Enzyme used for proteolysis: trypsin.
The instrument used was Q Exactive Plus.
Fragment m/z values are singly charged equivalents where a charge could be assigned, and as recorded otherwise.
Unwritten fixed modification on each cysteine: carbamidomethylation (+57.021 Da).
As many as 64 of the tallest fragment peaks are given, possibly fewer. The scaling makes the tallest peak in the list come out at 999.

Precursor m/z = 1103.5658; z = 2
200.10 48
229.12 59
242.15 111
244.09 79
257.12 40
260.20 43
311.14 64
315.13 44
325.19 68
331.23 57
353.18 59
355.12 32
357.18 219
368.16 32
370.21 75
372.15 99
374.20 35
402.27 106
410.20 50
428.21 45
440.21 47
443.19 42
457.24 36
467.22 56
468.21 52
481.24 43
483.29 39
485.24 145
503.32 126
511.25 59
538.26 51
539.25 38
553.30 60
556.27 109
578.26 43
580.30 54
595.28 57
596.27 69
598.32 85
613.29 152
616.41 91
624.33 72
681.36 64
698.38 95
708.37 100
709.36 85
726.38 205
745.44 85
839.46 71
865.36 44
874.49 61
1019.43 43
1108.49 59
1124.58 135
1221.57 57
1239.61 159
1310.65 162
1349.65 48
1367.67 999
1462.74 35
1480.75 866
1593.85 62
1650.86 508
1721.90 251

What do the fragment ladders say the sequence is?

The precursor is at m/z 1103.5658, its charge is 2+, and its neutral mass is 2205.117 Da.

From a start of water plus a proton (19.018), the y ions read from the C-terminal end:
y2 260.20: +241.18 = tentatively K + L/I, order unknown
y3 331.23: +71.03 = A
y4 402.27: +71.04 = A
y5 503.32: +101.05 = T
y6 616.41: +113.09 = L/I
y7 745.44: +129.03 = E
y8 874.49: +129.05 = E
y10 1124.58: +250.09 = tentatively S + Y, order unknown
y11 1239.61: +115.03 = D
y12 1310.65: +71.04 = A
y13 1367.67: +57.02 = G
y14 1480.75: +113.08 = L/I
y15 1593.85: +113.10 = L/I
y16 1650.86: +57.01 = G
y17 1721.90: +71.04 = A
Subtracting the last y ion from MH+: 484.22 = residues not identified by this step

Here is the b series, read from the N-terminus and starting from a proton (1.007):
b ion 242.15: +241.14 = tentatively L/I + Q, order unknown
b ion 357.18: +115.03 = D
b ion 485.24: +128.06 = Q
b ion 556.27: +71.03 = A
b ion 613.29: +57.02 = G
b ion 726.38: +113.09 = L/I
b ion 839.46: +113.08 = L/I

Result: {241.14}DQAGLLGAD{250.09}EELTAA{241.18}, incomplete where a mass is shown. Any L could be I.

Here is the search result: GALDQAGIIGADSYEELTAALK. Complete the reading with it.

241.14 Da is GAL, whose residues add up to 241.143.
250.09 Da is SY, whose residues add up to 250.095.
241.18 Da is LK, whose residues add up to 241.179.
Calculated mass 2205.116 Da; observed 2205.117 Da.

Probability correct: 0.99
What each peak is:
y2	260.20
y3	331.23
y4	402.27
y5	503.32
y6	616.41
y7	745.44
y8	874.49
y10	1124.58
y11	1239.61
y12	1310.65
y13	1367.67
y14	1480.75
y15	1593.85
y16	1650.86
y17	1721.90
b3	242.15
b4	357.18
b5	485.24
b6	556.27
b7	613.29
b8	726.38
b9	839.46
y13-H2O	1349.65
y14-H2O	1462.74
b5-H2O	467.22
b5-NH3	468.21
b6-H2O	538.26
b6-NH3	539.25
b7-H2O	595.28
b7-NH3	596.27
b8-H2O	708.37
a5	457.24
a8	698.38
int. QA	200.10
int. LD	229.12
int. DQ	244.09
int. QAG	257.12
int. DQA	315.13
int. QAGI	370.21
int. DQAG	372.15
int. ALDQ	428.21